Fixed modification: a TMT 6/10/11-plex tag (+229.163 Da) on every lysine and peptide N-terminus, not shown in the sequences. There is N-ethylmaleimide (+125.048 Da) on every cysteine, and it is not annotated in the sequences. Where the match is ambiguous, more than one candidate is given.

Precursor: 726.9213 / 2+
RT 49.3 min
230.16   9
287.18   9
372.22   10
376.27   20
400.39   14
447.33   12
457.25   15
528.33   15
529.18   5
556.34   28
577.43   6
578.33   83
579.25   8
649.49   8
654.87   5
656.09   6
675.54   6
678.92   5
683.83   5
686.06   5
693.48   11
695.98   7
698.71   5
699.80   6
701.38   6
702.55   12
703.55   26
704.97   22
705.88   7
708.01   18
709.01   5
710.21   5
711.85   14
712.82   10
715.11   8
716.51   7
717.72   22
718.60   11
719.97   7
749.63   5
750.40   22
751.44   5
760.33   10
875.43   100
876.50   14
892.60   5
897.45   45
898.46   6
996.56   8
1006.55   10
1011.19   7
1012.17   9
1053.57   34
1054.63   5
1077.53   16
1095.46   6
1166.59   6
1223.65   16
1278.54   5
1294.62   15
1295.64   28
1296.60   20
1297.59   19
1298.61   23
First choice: GIGVFGDMAK
Confidence in the match: very strong
Other candidates: n/a
PTMs: only the fixed ones
Chemical formula: C60[13C]8H111N13[15N]2O17S
Monoisotopic mass: 1451.8212 Da
Precursor mass error: +4.7 ppm
Backbone bonds with an ion: 9 of 9
Protein: Methionine--tRNA ligase, cytoplasmic (Mars1, Q68FL6)
Species: Mus musculus
Peak annotations: b7 (875.43) | y3 (578.33) | y6 (897.45) | y8 (1053.57) | b4 (556.34) | b5 (703.55) | y5 (750.40) | prec-H2O 2+ (717.72) | y1 (376.27) | b9 (1077.53) | a4 (528.33) | b3 (457.25) | b7 13C (876.50) | b2 (400.39) | y2 (447.33) | y4 (693.48) | b6 (760.33) | b8 (1006.55) | a2 (372.22) | b1 (287.18) | y3 13C (579.25) | y7 (996.56) | y6 13C (898.46) | y9 (1166.59) | y8 13C (1054.63) | y5 13C (751.44)

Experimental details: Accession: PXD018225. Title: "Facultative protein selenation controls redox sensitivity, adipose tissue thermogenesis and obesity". Sample from Mus musculus. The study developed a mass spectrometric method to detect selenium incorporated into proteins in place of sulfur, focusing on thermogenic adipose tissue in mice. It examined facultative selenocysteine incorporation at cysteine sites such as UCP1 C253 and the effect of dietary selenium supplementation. Tissue homogenized with TCEP and iodoacetamide or NEM alkylation, LysC/trypsin digestion, C18 SPE; nanoLC C18 180 min gradient, data-dependent MS/MS on Orbitrap (Fusion/Velos), some experiments with TMT SPS-MS3 quantitation. Digestion enzyme: trypsin. Instrument and fragmentation method: LTQ Orbitrap Velos, CID. Fragment tolerance: 0.5 m/z.